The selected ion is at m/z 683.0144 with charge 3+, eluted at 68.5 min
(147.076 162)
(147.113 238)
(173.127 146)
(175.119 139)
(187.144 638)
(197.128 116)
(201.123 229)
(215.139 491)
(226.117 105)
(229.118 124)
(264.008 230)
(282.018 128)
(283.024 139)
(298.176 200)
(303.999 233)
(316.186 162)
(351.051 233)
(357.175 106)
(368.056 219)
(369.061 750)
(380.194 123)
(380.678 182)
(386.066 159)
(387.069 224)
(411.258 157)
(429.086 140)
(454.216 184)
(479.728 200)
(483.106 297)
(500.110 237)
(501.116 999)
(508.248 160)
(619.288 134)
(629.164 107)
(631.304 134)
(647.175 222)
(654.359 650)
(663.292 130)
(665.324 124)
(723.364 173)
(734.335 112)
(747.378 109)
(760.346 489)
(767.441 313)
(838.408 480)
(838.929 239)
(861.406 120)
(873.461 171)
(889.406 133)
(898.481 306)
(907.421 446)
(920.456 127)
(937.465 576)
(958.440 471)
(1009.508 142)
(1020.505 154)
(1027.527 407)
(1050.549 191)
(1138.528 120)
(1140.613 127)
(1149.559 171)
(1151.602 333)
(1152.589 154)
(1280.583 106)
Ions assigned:
147.113: y1
215.139: a2
380.194: b3
454.216: b8 2+
654.359: y6
665.324: b6
747.378: y13-H2O 2+
767.441: y7
889.406: b8-H2O
898.481: y8
907.421: b8
1009.508: y9-H2O
1020.505: b9
1027.527: y9
1140.613: y10
1149.559: b10
1280.583: b11
Candidate: ELHVGENQIEMLGAEHLK
Confidence: fairly confident, 90%
Mods: none; Elemental formula: C88H143N25O29S; Theoretical neutral mass: 2046.0204 Da; Intensity explained: 27%; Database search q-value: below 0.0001; Source protein: Leucine-rich repeat-containing protein 40 (LRRC40, A0A3Q1MRT9); Protein positions: 269-286; Neutral mass: 2046.021 Da; Residues whose order the peaks leave open: E1-H3, V4-E6, N7-Q8, G13-L17

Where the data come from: The sample was obtained from Bos taurus. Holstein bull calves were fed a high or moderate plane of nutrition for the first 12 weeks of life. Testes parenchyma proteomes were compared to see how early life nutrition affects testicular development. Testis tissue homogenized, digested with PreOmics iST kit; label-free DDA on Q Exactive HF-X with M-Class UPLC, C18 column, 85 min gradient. Experimental condition: material: testes parenchyma. Enzyme used for proteolysis: trypsin. Fragmentation by HCD.